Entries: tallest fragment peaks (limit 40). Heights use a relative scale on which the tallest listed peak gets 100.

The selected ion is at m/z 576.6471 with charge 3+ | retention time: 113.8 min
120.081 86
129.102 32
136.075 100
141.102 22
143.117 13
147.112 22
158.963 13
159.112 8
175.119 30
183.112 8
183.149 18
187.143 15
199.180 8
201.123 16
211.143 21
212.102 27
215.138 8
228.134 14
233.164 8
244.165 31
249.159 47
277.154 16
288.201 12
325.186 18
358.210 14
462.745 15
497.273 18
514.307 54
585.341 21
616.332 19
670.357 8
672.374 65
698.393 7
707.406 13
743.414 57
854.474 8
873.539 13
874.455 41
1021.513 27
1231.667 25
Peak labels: 175.119: y(1), 514.307: y(4), 585.341: y(5), 672.374: y(6), 743.414: y(7), 874.455: y(8), 1021.513: y(9), 1231.667: y(11), 616.332: y(11) 2+, 497.273: b(5), 707.406: b(7), 854.474: b(8), 141.102: a(2), 183.149: int(PL-CO), 187.143: int(LT-CO), 211.143: int(PL), 212.102: int(PN), 215.138: int(LT), 228.134: int(NL), 325.186: int(PNL), 358.210: int(PLF), 120.081: Imm-F
Peptide call: APNLTPLFMASAPNKR (0.99)
Error: +0.4 ppm
Backbone bonds with an ion: 8 of 15
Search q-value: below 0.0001
Protein match: Biotin--protein ligase (BPL1, P48445)
Protein's organism: Saccharomyces cerevisiae
Observed mass: 1726.919 Da
Stretches of unproven order: A1-T5, P6-L7, P13-K15

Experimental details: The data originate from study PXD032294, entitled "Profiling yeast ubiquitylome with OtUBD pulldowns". The sample under study is from Saccharomyces cerevisiae. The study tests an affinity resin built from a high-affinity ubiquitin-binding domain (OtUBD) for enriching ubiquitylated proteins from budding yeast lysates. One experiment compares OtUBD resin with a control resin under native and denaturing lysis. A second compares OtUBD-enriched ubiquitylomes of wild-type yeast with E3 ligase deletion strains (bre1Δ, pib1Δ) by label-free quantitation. Recorded for this sample: material: whole cell lysate, affinity pulldown eluate; medium: YPD; time: mid-exponential phase. Proteolysis was carried out with trypsin. Instrument of acquisition: Q Exactive.